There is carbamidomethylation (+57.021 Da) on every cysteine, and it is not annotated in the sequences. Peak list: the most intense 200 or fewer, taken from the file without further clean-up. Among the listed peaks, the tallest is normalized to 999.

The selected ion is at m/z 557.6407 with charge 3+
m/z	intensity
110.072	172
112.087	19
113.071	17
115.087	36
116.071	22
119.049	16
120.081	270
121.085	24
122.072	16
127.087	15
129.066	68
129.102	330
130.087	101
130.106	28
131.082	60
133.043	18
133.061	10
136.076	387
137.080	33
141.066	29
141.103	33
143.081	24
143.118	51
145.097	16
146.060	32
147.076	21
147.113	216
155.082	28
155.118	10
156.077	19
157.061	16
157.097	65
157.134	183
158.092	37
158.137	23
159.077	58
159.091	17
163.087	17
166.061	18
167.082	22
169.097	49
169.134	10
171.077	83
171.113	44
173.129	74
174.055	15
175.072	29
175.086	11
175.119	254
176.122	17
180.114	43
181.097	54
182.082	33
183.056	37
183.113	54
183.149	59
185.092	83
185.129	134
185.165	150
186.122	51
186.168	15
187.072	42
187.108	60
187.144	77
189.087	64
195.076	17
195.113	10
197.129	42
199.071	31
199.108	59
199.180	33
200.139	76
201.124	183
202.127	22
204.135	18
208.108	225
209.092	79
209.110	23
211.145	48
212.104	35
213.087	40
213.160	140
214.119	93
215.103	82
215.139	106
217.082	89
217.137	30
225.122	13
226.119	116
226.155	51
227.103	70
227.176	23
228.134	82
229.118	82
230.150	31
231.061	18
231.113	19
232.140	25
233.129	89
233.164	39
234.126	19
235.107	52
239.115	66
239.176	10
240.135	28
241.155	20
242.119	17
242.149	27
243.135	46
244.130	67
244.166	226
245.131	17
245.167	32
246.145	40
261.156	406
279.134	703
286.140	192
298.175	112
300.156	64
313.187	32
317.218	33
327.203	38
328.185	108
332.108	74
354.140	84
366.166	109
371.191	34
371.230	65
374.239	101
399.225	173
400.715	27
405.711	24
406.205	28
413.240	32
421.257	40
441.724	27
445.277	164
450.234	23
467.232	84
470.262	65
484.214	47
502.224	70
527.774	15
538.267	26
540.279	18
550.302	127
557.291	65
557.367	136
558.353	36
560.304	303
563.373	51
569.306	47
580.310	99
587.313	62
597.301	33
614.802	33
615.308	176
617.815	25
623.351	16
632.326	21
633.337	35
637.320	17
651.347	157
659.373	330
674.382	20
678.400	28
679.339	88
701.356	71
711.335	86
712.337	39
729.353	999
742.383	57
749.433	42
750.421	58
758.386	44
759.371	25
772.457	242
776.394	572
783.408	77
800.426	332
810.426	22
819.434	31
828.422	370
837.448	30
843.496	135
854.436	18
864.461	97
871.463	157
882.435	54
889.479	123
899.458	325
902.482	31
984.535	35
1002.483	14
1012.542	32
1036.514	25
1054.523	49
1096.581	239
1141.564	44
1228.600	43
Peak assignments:
147.113 y1
261.156 y2
131.082 y2²⁺
374.239 y3
445.277 y4
560.304 y5
659.373 y6
772.457 y7
843.496 y8
502.224 b4
615.308 b5
729.353 b6
828.422 b7
899.458 b8
450.234 b8²⁺
1012.542 b9
129.102 y1-H2O
130.087 y1-NH3
244.130 y2-NH3
484.214 b4-H2O
597.301 b5-H2O
405.711 b7-H2O²⁺
406.205 b7-NH3²⁺
882.435 b8-NH3
441.724 b8-NH3²⁺
587.313 a5
701.356 a6
800.426 a7
871.463 a8
286.140 internal-VDA
300.156 internal-DAI
327.203 internal-LNV
328.185 internal-IVD
399.225 internal-AIVD
112.087 immonium R-NH3
130.106 y1-H2O isotope
245.131 y2-NH3 isotope
Peptide call: ERESLNVAIVDAINK, near certain, 99%
Explained intensity: 36%
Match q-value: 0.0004
Residues the ladder does not order: E1-S4

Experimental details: Species listed for the study: Spodoptera frugiperda and Trichoplusia ni. Sample details: strain: Sf21; material: cells; extract: tryptic peptides, high pH reversed-phase prefractionated; method: MaxQuant Andromeda peak list, HCD FTMS. For digestion, trypsin was used. Where isotope peaks gave a fragment's charge, it was converted to its singly charged m/z.